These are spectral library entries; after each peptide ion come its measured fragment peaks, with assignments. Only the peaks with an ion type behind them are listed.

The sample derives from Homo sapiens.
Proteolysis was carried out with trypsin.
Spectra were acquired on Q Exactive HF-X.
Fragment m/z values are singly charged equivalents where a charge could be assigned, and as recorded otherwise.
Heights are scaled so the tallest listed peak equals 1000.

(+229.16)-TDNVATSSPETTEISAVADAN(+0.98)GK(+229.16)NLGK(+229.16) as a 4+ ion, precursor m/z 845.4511
[185.092, 122] internal-SP
[199.108, 96] internal-PE-CO
[227.103, 277] internal-PE
[230.170, 399] intact tag
[231.098, 64] internal-ET
[310.141, 225] internal-PET-H2O
[314.135, 115] internal-SPE
[328.150, 165] internal-PET
[331.218, 49] b1
[376.276, 142] y1
[433.297, 215] y2
[446.245, 104] b2
[546.382, 67] y3
[558.241, 75] internal-PETTE
[560.288, 224] b3
[659.356, 430] b4
[660.423, 99] y4
[730.393, 515] b5
[813.429, 85] b6-H2O
[831.441, 315] b6
[900.462, 201] b7-H2O
[918.473, 225] b7
[977.510, 60] a8
[987.495, 424] b8-H2O
[1005.505, 634] b8
[1074.703, 900] y6
[1189.730, 111] y7
[1231.599, 162] b10
[1260.769, 528] y8
[1375.795, 374] y9
[1415.686, 119] b12-H2O
[1446.832, 696] y10
[1545.901, 555] y11
[1616.938, 465] y12
[1685.958, 63] y13-H2O
[1703.972, 1000] y13
[1817.053, 457] y14
[1946.097, 118] y15
[2047.145, 123] y16
[2148.190, 84] y17
[2374.287, 104] y19
Reliability: firm

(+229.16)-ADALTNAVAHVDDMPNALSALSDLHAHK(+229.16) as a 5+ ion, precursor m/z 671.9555
[104.053, 121] imm M
[110.071, 222] imm H
[187.071, 76] internal-DA
[212.103, 165] internal-PN
[230.170, 181] intact tag
[376.275, 298] y1
[385.242, 73] internal-LSAL
[513.334, 245] y2
[584.372, 231] y3
[721.431, 263] y4
[834.514, 147] y5
[886.483, 138] b7
[985.553, 122] b8
[1036.574, 186] y7
[1056.588, 149] b9
[1149.658, 163] y8
[1193.648, 190] b10
[1220.695, 146] y9
[1292.715, 125] b11
[1307.727, 506] y10
[1407.745, 85] b12
[1522.770, 1000] b13
[1625.817, 96] a14
[1653.810, 546] b14
[1864.906, 159] b16
[1935.937, 69] b17
Reliability: firm